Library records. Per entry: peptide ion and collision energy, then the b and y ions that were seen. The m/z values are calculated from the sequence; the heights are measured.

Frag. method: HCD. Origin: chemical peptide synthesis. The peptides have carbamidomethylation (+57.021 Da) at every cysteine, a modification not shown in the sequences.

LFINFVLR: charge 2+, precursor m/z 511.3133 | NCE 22
(175.119, 84) [y1]
(261.160, 793) [b2]
(288.203, 67) [y2]
(387.271, 95) [y3]
(454.771, 77) [y7++]
(534.340, 106) [y4]
(648.383, 528) [y5]
(761.467, 999) [y6]
(908.535, 269) [y7]

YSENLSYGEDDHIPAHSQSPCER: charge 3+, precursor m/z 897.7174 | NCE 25
(175.119, 38) [y1]
(251.103, 88) [b2]
(494.188, 104) [b4]
(500.717, 49) [y8++]
(561.245, 44) [y4]
(584.762, 356) [y10++]
(607.272, 169) [b5]
(641.304, 40) [y11++]
(648.277, 37) [y5]
(694.304, 48) [b6]
(709.833, 106) [y12++]
(767.347, 44) [y13++]
(824.860, 64) [y14++]
(857.368, 57) [b7]
(863.368, 118) [y7]
(889.382, 167) [y15++]
(914.892, 41) [b16++]
(917.892, 578) [y16++]
(999.424, 409) [y17++]
(1000.427, 240) [y8]
(1042.940, 881) [y18++]
(1043.432, 999) [b9]
(1099.482, 157) [y19++]
(1156.503, 122) [y20++]
(1168.516, 334) [y10]
(1221.025, 79) [y21++]
(1264.541, 39) [y22++]
(1523.629, 75) [b13]

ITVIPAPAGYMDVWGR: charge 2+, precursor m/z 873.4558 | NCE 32
(175.119, 14) [y1]
(215.139, 105) [b2]
(232.140, 17) [y2]
(314.207, 157) [b3]
(418.220, 33) [y3]
(427.292, 26) [b4]
(492.224, 3) [y8++]
(517.288, 130) [y4]
(524.344, 4) [b5]
(576.269, 251) [y10++]
(595.381, 4) [b6]
(611.787, 32) [y11++]
(632.315, 31) [y5]
(660.314, 42) [y12++]
(716.856, 22) [y13++]
(763.356, 42) [y6]
(926.419, 19) [y7]
(983.440, 100) [y8]
(1054.477, 64) [y9]
(1151.530, 247) [y10]
(1222.567, 62) [y11]
(1319.620, 999) [y12]
(1432.704, 33) [y13]
(1531.773, 13) [y14]

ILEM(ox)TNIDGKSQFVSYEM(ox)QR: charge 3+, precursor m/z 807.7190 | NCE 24
(175.119, 40) [y1]
(227.175, 551) [b2]
(303.178, 43) [y2]
(356.218, 195) [b3]
(371.663, 51) [y5++]
(415.179, 82) [y6++]
(450.213, 97) [y3]
(464.713, 61) [y7++]
(503.253, 162) [b4]
(538.247, 53) [y8++]
(579.255, 213) [y4]
(602.277, 21) [y9++]
(604.301, 50) [b5]
(609.805, 37) [b11++]
(645.793, 25) [y10++]
(673.835, 127) [b12++]
(709.840, 39) [y11++]
(718.344, 106) [b6]
(738.351, 248) [y12++]
(742.319, 260) [y5]
(747.369, 150) [b13++]
(795.865, 430) [y13++]
(829.351, 999) [y6]
(831.428, 143) [b7]
(840.419, 45) [b15++]
(852.406, 176) [y14++]
(909.428, 274) [y15++]
(928.419, 380) [y7]
(946.455, 73) [b8]
(959.952, 339) [y16++]
(986.472, 16) [b17++]
(1003.477, 17) [b9]
(1033.469, 258) [y17++]
(1075.488, 205) [y8]
(1097.991, 462) [y18++]
(1131.571, 19) [b10]
(1154.533, 80) [y19++]
(1203.546, 34) [y9]
(1218.604, 15) [b11]
(1290.578, 64) [y10]
(1346.662, 33) [b12]
(1475.695, 23) [y12]
(1493.730, 20) [b13]
(1592.799, 9) [b14]

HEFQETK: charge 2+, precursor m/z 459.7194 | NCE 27
(147.113, 477) [y1]
(248.160, 999) [y2]
(267.109, 770) [b2]
(271.622, 55) [b4++]
(414.177, 83) [b3]
(542.236, 223) [b4]
(652.330, 767) [y5]
(671.278, 842) [b5]
(772.326, 184) [b6]
(781.373, 880) [y6]

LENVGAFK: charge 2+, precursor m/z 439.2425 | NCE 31
(147.113, 118) [y1]
(243.134, 403) [b2]
(261.158, 4) [y5++]
(294.181, 304) [y2]
(357.177, 115) [b3]
(365.218, 104) [y3]
(422.240, 510) [y4]
(521.308, 233) [y5]
(635.351, 999) [y6]
(764.394, 653) [y7]

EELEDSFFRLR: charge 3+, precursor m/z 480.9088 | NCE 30
(175.119, 153) [y1]
(259.092, 34) [b2]
(296.190, 21) [y4++]
(369.724, 32) [y5++]
(413.240, 705) [y6++]
(470.754, 607) [y7++]
(535.275, 999) [y8++]
(591.817, 779) [y9++]
(656.338, 32) [y10++]